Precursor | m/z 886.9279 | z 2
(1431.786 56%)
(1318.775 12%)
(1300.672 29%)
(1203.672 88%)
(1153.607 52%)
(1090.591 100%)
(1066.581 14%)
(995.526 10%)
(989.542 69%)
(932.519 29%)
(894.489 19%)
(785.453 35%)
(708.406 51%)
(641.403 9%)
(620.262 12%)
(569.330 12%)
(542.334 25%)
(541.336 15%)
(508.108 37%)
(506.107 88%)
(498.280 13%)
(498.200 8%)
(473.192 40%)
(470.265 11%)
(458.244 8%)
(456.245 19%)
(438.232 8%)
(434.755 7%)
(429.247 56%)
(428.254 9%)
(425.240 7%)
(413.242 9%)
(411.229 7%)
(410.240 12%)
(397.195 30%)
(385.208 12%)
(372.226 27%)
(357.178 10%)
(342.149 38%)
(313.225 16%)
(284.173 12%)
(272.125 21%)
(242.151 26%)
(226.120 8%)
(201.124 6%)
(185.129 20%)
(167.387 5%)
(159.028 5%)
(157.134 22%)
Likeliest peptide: [Gln->pyro-Glu]-QMVMFSATWPLDVHK (prob. 99%)
Elemental formula: C82H121N19O21S2
Calculated monoisotopic mass: 1771.8426 Da
Error: -0.8 ppm
Matched intensity: 23%
Bond coverage: 8 of 14
Assigned peaks: 284.173 is y2, 342.149 is b3, 425.240 is int(PLDV), 473.192 is b4, 620.262 is b5, 708.406 is y6, 894.489 is y7, 995.526 is y8, 1066.581 is y9, 1153.607 is y10, 1300.672 is y11
Probably co-isolated: AIGVDILTGFGSVLGPQK/2 at m/z 886.50, with 185.129 is b2, 242.151 is b3, 372.226 is y3, 429.247 is y4, 456.245 is b5, 542.334 is y5, 569.330 is b6, 641.403 is y6, 785.453 is y8, 989.542 is y10, 1090.591 is y11, 1203.672 is y12, 1431.786 is y14

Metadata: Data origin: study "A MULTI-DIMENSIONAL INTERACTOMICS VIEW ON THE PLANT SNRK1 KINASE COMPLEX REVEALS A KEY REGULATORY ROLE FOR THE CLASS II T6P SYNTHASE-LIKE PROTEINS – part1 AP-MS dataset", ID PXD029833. The material is from Arabidopsis thaliana. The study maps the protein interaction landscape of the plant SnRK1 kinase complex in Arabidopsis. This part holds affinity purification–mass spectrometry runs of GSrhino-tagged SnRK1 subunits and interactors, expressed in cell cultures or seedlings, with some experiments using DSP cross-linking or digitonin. Proteins were digested with trypsin.